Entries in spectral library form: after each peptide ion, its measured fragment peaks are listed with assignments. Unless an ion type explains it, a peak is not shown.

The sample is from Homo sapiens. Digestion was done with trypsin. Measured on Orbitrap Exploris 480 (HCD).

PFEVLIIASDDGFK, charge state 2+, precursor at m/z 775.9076
productMz=120.081 | i=33 | label=Imm-F
productMz=147.113 | i=23 | label=y1
productMz=217.134 | i=77 | label=a2
productMz=245.129 | i=52 | label=b2
productMz=277.118 | i=14 | label=int FE
productMz=351.203 | i=34 | label=y3
productMz=374.170 | i=100 | label=b3
productMz=466.229 | i=25 | label=y4
productMz=473.238 | i=54 | label=b4
productMz=586.325 | i=33 | label=b5
productMz=668.294 | i=32 | label=y6
productMz=699.412 | i=14 | label=b6
productMz=739.329 | i=37 | label=y7
productMz=852.414 | i=48 | label=y8
productMz=965.495 | i=48 | label=y9
productMz=1078.570 | i=28 | label=y10
productMz=1306.679 | i=15 | label=y12
Match confidence: 0.99

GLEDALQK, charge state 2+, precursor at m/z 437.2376
productMz=129.102 | i=6 | label=y1-18
productMz=130.086 | i=4 | label=y1-17
productMz=143.118 | i=100 | label=a2
productMz=147.112 | i=7 | label=y1
productMz=171.113 | i=24 | label=b2
productMz=185.128 | i=2 | label=int AL
productMz=215.141 | i=2 | label=int LE-28
productMz=242.152 | i=2 | label=int LQ
productMz=243.133 | i=2 | label=int LE
productMz=257.161 | i=4 | label=y2-18
productMz=258.145 | i=10 | label=y2-17
productMz=275.172 | i=12 | label=y2
productMz=298.102 | i=2 | label=int EDA-18
productMz=300.156 | i=4 | label=b3
productMz=316.112 | i=7 | label=int EDA
productMz=388.257 | i=4 | label=y3
productMz=429.198 | i=3 | label=int LEDA
productMz=459.294 | i=10 | label=y4
productMz=574.317 | i=16 | label=y5
productMz=685.355 | i=8 | label=y6-18
productMz=686.346 | i=6 | label=y6-17
productMz=703.362 | i=53 | label=y6
Match confidence: 0.99